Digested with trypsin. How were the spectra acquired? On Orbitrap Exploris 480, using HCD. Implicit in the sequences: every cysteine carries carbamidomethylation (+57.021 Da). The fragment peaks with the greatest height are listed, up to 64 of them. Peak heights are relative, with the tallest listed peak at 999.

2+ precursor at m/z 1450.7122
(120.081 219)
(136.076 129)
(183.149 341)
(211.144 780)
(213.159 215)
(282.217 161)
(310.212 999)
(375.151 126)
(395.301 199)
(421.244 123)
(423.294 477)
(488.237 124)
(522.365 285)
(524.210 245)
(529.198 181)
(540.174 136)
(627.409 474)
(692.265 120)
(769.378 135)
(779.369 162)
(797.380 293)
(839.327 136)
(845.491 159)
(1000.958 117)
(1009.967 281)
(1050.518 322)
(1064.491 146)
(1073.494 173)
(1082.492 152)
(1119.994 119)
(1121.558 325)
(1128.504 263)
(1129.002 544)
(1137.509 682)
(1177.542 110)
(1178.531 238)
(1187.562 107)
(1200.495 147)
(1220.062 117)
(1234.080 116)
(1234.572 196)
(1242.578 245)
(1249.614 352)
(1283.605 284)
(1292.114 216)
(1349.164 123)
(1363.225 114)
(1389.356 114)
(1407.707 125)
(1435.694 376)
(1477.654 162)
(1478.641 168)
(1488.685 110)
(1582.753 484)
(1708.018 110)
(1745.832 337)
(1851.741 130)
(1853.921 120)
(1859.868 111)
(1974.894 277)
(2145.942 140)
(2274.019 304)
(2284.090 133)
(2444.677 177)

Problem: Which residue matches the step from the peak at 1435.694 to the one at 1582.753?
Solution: The gap comes to 147.059. The residue that fits is phenylalanine (F), residue mass 147.068.

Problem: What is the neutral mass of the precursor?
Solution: The m/z less the proton mass (1.00728), all multiplied by 2, is 2899.410 Da.

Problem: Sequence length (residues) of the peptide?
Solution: The peptide has 27 residues.

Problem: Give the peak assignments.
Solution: 120.081 immonium F, 136.076 immonium Y, 183.149 internal PL-CO, 211.144 internal PL, 213.159 internal LV, 310.212 internal PLV, 375.151 b4, 423.294 internal PLVI, 488.237 b5, 522.365 internal PLVIV, 627.409 y6, 769.378 a8, 779.369 b8-H2O, 797.380 b8, 1050.518 b11, 1064.491 b20-H2O^2, 1073.494 b20^2, 1121.558 b12, 1128.504 b21-H2O^2, 1129.002 b21-NH3^2, 1137.509 b21^2, 1234.080 b23-NH3^2, 1234.572 b23-NH3^2 13C, 1242.578 b23^2, 1249.614 b13, 1283.605 b24-NH3^2, 1292.114 b24^2, 1407.707 a14, 1435.694 b14, 1582.753 b15, 1745.832 b16, 1859.868 b17, 1974.894 b18, 2145.942 b20, 2274.019 b21

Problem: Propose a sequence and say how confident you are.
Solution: TGDTIATHPGVAQWFYNDGNQPLVIVS
Est. probability: 99%